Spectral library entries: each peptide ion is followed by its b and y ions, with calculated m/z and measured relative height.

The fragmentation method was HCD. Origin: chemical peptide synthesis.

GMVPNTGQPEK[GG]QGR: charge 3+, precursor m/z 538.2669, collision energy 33
175.119(3) y1,
189.069(44) b2,
232.140(8) y2,
288.138(8) b3,
360.199(11) y3,
414.720(27) y6(2+),
499.233(5) b5,
507.260(2) y8(2+),
557.784(5) y9(2+),
602.337(16) y4,
614.805(6) y10(2+),
663.331(73) y11(2+),
712.866(6) y12(2+),
731.379(7) y5,
828.432(100) y6,
956.491(7) y7,
1013.512(18) y8,
1114.560(21) y9,
1228.603(6) y10

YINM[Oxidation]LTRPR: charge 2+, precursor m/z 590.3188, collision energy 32
175.119(79) y1,
272.172(100) y2,
277.155(67) b2,
391.198(36) b3,
452.245(54) y7(2+),
508.787(28) y8(2+),
529.320(29) y4,
642.405(31) y5,
903.483(23) y7,
908.466(23) b7

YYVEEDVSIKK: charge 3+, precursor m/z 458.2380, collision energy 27
147.113(11) y1,
238.166(4) y4(2+),
275.208(13) y2,
287.700(11) y5(2+),
327.134(33) b2,
345.213(3) y6(2+),
388.292(6) y3,
409.735(5) y7(2+),
426.202(6) b3,
474.256(21) y8(2+),
475.324(39) y4,
523.790(100) y9(2+),
555.245(4) b4,
574.392(12) y5,
605.322(38) y10(2+),
684.288(2) b5,
689.419(14) y6,
799.314(6) b6,
818.462(36) y7,
947.504(33) y8,
1046.573(2) y9

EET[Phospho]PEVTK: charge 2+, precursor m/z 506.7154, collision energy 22
147.113(34) y1,
248.160(95) y2,
259.092(16) b2,
347.229(25) y3,
377.673(11) y6(2+),
440.106(13) b3,
476.271(11) y4,
573.324(100) y5,
754.338(23) y6

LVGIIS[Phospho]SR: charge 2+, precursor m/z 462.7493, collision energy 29
175.119(10) y1,
213.160(60) b2,
262.151(21) y2,
270.181(35) b3,
429.149(11) y3,
542.233(8) y4,
655.317(3) y5,
712.339(100) y6,
811.407(15) y7

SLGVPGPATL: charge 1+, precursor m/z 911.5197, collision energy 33
201.123(2) b2,
233.150(3) y2,
258.145(7) b3,
357.213(1) b4,
401.239(14) y4,
458.261(4) y5,
555.314(100) y6,
654.382(2) y7